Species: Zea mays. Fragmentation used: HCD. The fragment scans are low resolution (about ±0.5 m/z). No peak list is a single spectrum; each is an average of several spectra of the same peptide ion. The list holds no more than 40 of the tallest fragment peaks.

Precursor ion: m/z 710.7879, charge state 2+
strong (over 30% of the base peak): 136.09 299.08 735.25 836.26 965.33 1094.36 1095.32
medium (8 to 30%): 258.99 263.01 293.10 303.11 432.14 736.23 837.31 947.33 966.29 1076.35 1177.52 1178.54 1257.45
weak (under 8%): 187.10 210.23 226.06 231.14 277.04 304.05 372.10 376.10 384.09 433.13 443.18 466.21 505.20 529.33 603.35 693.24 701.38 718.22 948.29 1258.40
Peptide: YYEETGMDEQR (0.99)
PTMs: none
Elemental formula: C59H85N15O24S
Stretches of unproven order: G6-D8, Q10-R11
Fragment assignments: [(303.11, "y2 +QR"), (432.14, "y3 +E"), (735.25, "y6 +GMD"), (836.26, "y7 +T"), (965.33, "y8 +E"), (1094.36, "y9 +E"), (1257.45, "y10 +Y"), (718.22, "y6-NH3"), (947.33, "y8-H2O"), (1076.35, "y9-H2O"), (299.08, "a2"), (433.13, "y3 isotope"), (736.23, "y6 isotope"), (837.31, "y7 isotope"), (966.29, "y8 isotope"), (1095.32, "y9 isotope"), (1258.40, "y10 isotope")]